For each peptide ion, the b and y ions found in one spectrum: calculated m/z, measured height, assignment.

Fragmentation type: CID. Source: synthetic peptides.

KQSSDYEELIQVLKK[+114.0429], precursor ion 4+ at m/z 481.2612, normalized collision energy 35
967.400 [6] b8
838.358 [8] b7
767.393 [6] b13²⁺
729.462 [12] y5
710.851 [5] b12²⁺
709.315 [18] b6
688.893 [2] y10²⁺
661.317 [3] b11²⁺
607.361 [29] y9²⁺
601.403 [20] y4
598.648 [16] y14³⁺
597.288 [8] b10²⁺
555.961 [2] y13³⁺
554.630 [4] b14³⁺
546.252 [21] b5
542.840 [60] y8²⁺
540.746 [36] b9²⁺
526.951 [11] y12³⁺
502.335 [9] y3
459.598 [15] y10³⁺
431.225 [2] b4
421.777 [100] y6²⁺
419.682 [31] b7²⁺
405.243 [8] y9³⁺
389.251 [7] y2
365.235 [18] y5²⁺
362.229 [12] y8³⁺
355.161 [12] b6²⁺
344.193 [3] b3
319.215 [5] y7³⁺
301.205 [4] y4²⁺
273.630 [1] b5²⁺
261.156 [9] y1
257.161 [2] b2
251.671 [2] y3²⁺
195.129 [3] y2²⁺

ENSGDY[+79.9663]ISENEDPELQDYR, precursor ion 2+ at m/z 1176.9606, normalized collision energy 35
1900.712 [4] b16
1850.748 [2] y14
1772.653 [3] b15
1659.569 [4] b14
1607.718 [12] y13
1494.634 [46] y12
1433.474 [34] b12
1407.602 [11] y11
1318.447 [9] b11
1278.560 [31] y10
1164.517 [8] y9
1112.439 [8] y18²⁺
1075.362 [10] b9
1055.418 [9] y17²⁺
1035.474 [35] y8
1011.902 [5] y16²⁺
946.319 [2] b8
920.447 [100] y7
859.287 [6] b7
823.394 [3] y6
746.203 [5] b6
694.352 [12] y5
581.268 [9] y4
503.173 [2] b5
453.209 [6] y3
338.182 [6] y2

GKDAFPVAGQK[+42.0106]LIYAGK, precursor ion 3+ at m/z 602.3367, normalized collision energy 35
1090.625 [6] y10
1019.588 [10] y9
971.495 [2] b10
962.567 [2] y8
874.491 [1] y16²⁺
843.436 [6] b9
834.508 [23] y7
829.949 [6] b16²⁺
810.443 [2] y15²⁺
801.438 [19] b15²⁺
786.414 [22] b8
765.919 [18] b14²⁺
752.930 [3] y14²⁺
717.411 [9] y13²⁺
715.377 [20] b7
684.388 [34] b13²⁺
664.403 [38] y6
643.877 [100] y12²⁺
627.846 [11] b12²⁺
616.309 [3] b6
595.351 [3] y11²⁺
571.304 [33] b11²⁺
551.319 [27] y5
545.816 [31] y10²⁺
519.256 [67] b5
510.298 [25] y9²⁺
486.251 [7] b10²⁺
481.787 [6] y8²⁺
438.235 [45] y4
422.222 [2] b9²⁺
417.758 [8] y7²⁺
393.711 [8] b8²⁺
372.188 [4] b4
358.192 [4] b7²⁺
308.658 [4] b6²⁺
301.151 [1] b3
276.163 [1] y5²⁺
275.171 [11] y3
204.134 [8] y2
186.124 [2] b2

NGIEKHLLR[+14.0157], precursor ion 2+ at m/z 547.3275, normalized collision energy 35
922.583 [6] y7
905.520 [26] b8
809.499 [100] y6
792.436 [11] b7
680.457 [34] y5
679.352 [4] b6
552.362 [46] y4
542.293 [1] b5
490.306 [44] y8²⁺
461.795 [24] y7²⁺
453.264 [3] b8²⁺
415.303 [39] y3
414.198 [27] b4
405.253 [14] y6²⁺
396.722 [27] b7²⁺
340.732 [11] y5²⁺
302.219 [13] y2
285.156 [35] b3
276.684 [11] y4²⁺
189.135 [23] y1
172.072 [10] b2

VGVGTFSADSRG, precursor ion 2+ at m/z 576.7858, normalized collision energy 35
1053.496 [3] y11
996.474 [5] y10
897.406 [80] y9
840.385 [31] y8
834.399 [47] b9
739.337 [100] y7
719.372 [6] b8
648.335 [6] b7
592.269 [82] y6
561.303 [23] b6
539.270 [39] b11²⁺
527.252 [23] y11²⁺
505.237 [32] y5
498.741 [76] y10²⁺
449.207 [8] y9²⁺
434.199 [22] y4
420.696 [2] y8²⁺
414.235 [15] b5
370.172 [1] y7²⁺
319.172 [58] y3
313.187 [5] b4
296.638 [9] y6²⁺
256.166 [6] b3
232.140 [2] y2

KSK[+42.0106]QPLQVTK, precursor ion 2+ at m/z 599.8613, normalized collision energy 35
1070.620 [91] y9
1052.610 [38] b9
983.588 [22] y8
951.562 [64] b8
852.494 [30] b7
813.483 [20] y7
724.435 [25] b6
685.424 [100] y6
588.372 [4] y5
535.814 [16] y9²⁺
526.809 [13] b9²⁺
514.298 [16] b4
492.298 [6] y8²⁺
476.285 [5] b8²⁺
475.287 [13] y4
426.751 [4] b7²⁺
386.240 [17] b3
362.721 [2] b6²⁺
347.229 [21] y3
306.179 [2] b5²⁺
248.160 [25] y2
216.134 [3] b2

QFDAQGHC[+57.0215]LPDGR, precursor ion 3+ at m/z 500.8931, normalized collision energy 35
854.394 [1] y7
717.335 [6] y6
686.807 [6] y12²⁺
663.780 [1] b12²⁺
635.269 [11] b11²⁺
613.273 [34] y11²⁺
590.257 [1] b5
555.759 [18] y10²⁺
529.230 [6] b9²⁺
520.241 [57] y9²⁺
472.688 [6] b8²⁺
462.198 [3] b4
456.211 [78] y8²⁺
444.220 [100] y4
427.701 [5] y7²⁺
392.672 [3] b7²⁺
391.161 [2] b3
359.171 [2] y6²⁺
347.167 [7] y3
276.134 [5] b2
232.140 [32] y2
222.614 [15] y4²⁺
175.119 [2] y1

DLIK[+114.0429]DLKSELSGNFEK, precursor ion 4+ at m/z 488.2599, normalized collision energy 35
940.546 [2] b7
837.938 [2] b14²⁺
812.451 [3] b6
794.404 [1] y7
764.404 [8] b13²⁺
707.383 [8] b12²⁺
699.367 [15] b5
683.846 [14] y12²⁺
681.320 [62] y6
678.872 [29] b11²⁺
635.356 [83] b10²⁺
626.333 [15] y11²⁺
612.335 [10] y15³⁺
601.976 [8] b15³⁺
594.288 [80] y5
584.340 [7] b4
578.814 [85] b9²⁺
574.640 [100] y14³⁺
558.961 [5] b14³⁺
537.267 [58] y4
514.293 [3] b8²⁺
509.939 [8] b13³⁺
505.743 [2] y9²⁺
471.924 [14] b12³⁺
470.777 [35] b7²⁺
462.227 [3] y8²⁺
452.917 [81] b11³⁺
423.906 [24] b10³⁺
423.224 [21] y3
417.891 [14] y11³⁺
406.729 [5] b6²⁺
397.706 [6] y7²⁺
386.212 [5] b9³⁺
380.196 [1] y10³⁺
350.187 [2] b5²⁺
343.198 [4] b8³⁺
342.202 [21] b3
341.164 [91] y6²⁺
314.187 [3] b7³⁺
297.648 [15] y5²⁺
292.674 [5] b4²⁺
276.155 [5] y2
269.137 [6] y4²⁺
229.118 [37] b2
212.116 [1] y3²⁺
147.113 [3] y1

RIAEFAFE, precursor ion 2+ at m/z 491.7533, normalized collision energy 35
835.446 [100] b7
713.314 [2] y6
688.378 [95] b6
642.277 [3] y5
617.341 [18] b5
513.234 [12] y4
470.272 [19] b4
418.227 [64] b7²⁺
366.166 [11] y3
344.692 [6] b6²⁺
341.230 [3] b3
295.129 [70] y2
270.192 [1] b2
148.060 [22] y1

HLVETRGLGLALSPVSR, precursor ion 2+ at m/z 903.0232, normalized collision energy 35
1630.927 [8] b16
1543.896 [5] b15
1444.827 [2] b14
1347.774 [19] b13
1326.785 [9] y13
1260.742 [19] b12
1225.738 [4] y12
1147.658 [9] b11
1076.621 [9] b10
1069.636 [75] y11
1012.615 [9] y10
963.537 [9] b9
906.516 [2] b8
899.531 [5] y9
842.509 [12] y8
834.494 [19] y16²⁺
815.967 [7] b16²⁺
793.432 [34] b7
777.952 [9] y15²⁺
772.451 [24] b15²⁺
736.410 [18] b6
729.425 [15] y7
728.418 [7] y14²⁺
722.917 [5] b14²⁺
674.391 [9] b13²⁺
663.896 [100] y13²⁺
658.388 [14] y6
630.875 [6] b12²⁺
613.372 [5] y12²⁺
580.309 [2] b5
574.333 [12] b11²⁺
545.304 [19] y5
538.814 [8] b10²⁺
506.811 [5] y10²⁺
479.261 [11] b4
458.272 [13] y4
453.761 [2] b8²⁺
450.269 [2] y9²⁺
350.219 [2] b3

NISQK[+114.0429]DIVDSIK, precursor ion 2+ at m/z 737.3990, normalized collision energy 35
1327.685 [4] b11
1246.664 [30] y10
1214.601 [2] b10
1159.632 [6] y9
1127.569 [6] b9
1031.573 [14] y8
1012.542 [6] b8
913.474 [5] b7
800.390 [3] b6
789.435 [20] y7
685.363 [11] b5
680.378 [26] y11²⁺
674.408 [7] y6
664.346 [1] b11²⁺
623.836 [100] y10²⁺
607.804 [1] b10²⁺
580.320 [3] y9²⁺
561.324 [11] y5
516.290 [3] y8²⁺
462.256 [13] y4
443.225 [1] b4
347.229 [9] y3
260.197 [1] y2
228.134 [4] b2

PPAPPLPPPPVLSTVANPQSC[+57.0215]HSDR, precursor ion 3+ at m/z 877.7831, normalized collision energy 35
1645.931 [8] b17
1571.723 [6] y14
1531.888 [6] b16
1460.851 [6] b15
1458.639 [8] y13
1371.607 [5] y12
1361.783 [6] b14
1270.559 [17] y11
1267.645 [6] y24²⁺
1260.735 [6] b13
1229.115 [15] b24²⁺
1183.600 [32] y22²⁺
1173.703 [29] b12
1171.491 [62] y10
1135.073 [9] y21²⁺
1128.086 [11] b22²⁺
1100.454 [64] y9
1086.547 [17] y20²⁺
1060.619 [62] b11
1030.005 [45] y19²⁺
986.411 [100] y8
981.479 [11] y18²⁺
961.551 [6] b10
932.952 [9] y17²⁺
889.358 [6] y7
884.426 [5] y16²⁺
864.498 [14] b9
835.899 [14] y15²⁺
786.365 [88] y14²⁺
767.445 [9] b8
761.299 [24] y6
729.823 [9] y13²⁺
686.307 [8] y12²⁺
674.267 [9] y5
670.392 [32] b7
635.783 [2] y11²⁺
586.249 [11] y10²⁺
573.340 [50] b6
550.731 [15] y9²⁺
514.237 [11] y4
493.709 [23] y8²⁺
460.255 [5] b5
377.178 [5] y3
363.203 [2] b4
337.637 [6] y5²⁺
266.150 [2] b3

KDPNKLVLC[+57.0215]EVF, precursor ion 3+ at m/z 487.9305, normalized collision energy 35
667.312 [1] y5
648.853 [100] b11²⁺
599.318 [10] b10²⁺
554.228 [1] y4
534.797 [4] b9²⁺
455.225 [2] b4
398.240 [3] b7²⁺
265.155 [1] y2
166.086 [12] y1

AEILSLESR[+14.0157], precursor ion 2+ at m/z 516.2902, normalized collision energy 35
843.446 [11] b8
831.493 [40] y7
756.414 [11] b7
718.409 [52] y6
627.371 [40] b6
605.325 [100] y5
480.772 [14] y8²⁺
427.255 [53] b4
416.250 [33] y7²⁺
405.209 [51] y3
359.708 [6] y6²⁺
314.171 [44] b3
303.166 [6] y5²⁺
276.167 [22] y2
259.650 [3] y4²⁺
201.087 [26] b2
189.135 [28] y1